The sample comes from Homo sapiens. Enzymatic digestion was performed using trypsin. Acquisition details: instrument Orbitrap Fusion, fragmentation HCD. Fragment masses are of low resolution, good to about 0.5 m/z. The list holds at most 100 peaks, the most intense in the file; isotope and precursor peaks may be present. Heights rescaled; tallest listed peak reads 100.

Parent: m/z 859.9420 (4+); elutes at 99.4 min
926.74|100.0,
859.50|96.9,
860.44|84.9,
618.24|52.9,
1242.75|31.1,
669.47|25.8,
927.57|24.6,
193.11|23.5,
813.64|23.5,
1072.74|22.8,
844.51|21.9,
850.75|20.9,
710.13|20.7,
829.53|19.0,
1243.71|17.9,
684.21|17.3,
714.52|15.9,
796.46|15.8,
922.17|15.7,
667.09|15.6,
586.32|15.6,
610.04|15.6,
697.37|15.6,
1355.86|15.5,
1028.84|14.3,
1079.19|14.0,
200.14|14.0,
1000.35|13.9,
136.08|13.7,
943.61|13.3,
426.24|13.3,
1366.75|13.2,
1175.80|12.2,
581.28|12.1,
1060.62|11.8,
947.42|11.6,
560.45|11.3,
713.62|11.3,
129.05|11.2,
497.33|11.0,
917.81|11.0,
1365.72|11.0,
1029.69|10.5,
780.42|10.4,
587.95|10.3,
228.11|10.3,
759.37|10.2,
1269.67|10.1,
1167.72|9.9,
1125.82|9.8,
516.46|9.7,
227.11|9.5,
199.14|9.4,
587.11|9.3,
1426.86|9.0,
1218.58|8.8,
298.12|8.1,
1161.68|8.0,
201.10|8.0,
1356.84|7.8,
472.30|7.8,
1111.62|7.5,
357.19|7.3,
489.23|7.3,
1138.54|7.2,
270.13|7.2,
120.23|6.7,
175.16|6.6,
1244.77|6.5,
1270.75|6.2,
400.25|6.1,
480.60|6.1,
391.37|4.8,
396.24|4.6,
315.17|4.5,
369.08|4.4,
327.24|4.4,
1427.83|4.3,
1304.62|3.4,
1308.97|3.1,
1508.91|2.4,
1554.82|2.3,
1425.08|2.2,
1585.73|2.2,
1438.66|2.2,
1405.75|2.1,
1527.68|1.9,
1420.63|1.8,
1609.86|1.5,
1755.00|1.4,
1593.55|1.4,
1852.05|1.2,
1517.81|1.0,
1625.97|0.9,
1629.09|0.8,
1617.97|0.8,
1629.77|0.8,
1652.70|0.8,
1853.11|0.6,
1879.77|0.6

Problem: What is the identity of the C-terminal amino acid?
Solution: Residue: lysine (K).

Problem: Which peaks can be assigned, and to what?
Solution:
- y5, 489.23
- y6, 560.45
- y7, 697.37
- y8, 844.51
- y9, 943.61
- y10, 1072.74
- y12, 1242.75
- y13, 1355.86
- y14, 1426.86
- y15, 1554.82
- y16, 1625.97
- y16 2+, 813.64
- y17, 1755.00
- y18, 1852.05
- y18 2+, 926.74
- y18 3+, 618.24
- y19 2+, 1000.35
- y19 3+, 667.09
- y20 2+, 1028.84
- y21 2+, 1079.19
- b6 2+, 327.24
- b14, 1438.66
- b15, 1585.73
- b4-H2O, 357.19
- a2, 193.11
- y11-H2O or b11, 1167.72
- imm(F), 120.23
- imm(Y), 136.08
- y12 isotope, 1243.71
- y13 isotope, 1356.84
- y14 isotope, 1427.83
- y18 isotope, 1853.11

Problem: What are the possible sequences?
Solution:
  GYPGDYTKGVEITGFPEAQALGLEVFHAGTALK [98%]

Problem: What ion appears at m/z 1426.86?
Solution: Identity of m/z 1426.86: y14 - the last 14 residues (ALGLEVFHAGTALK), charge 1+.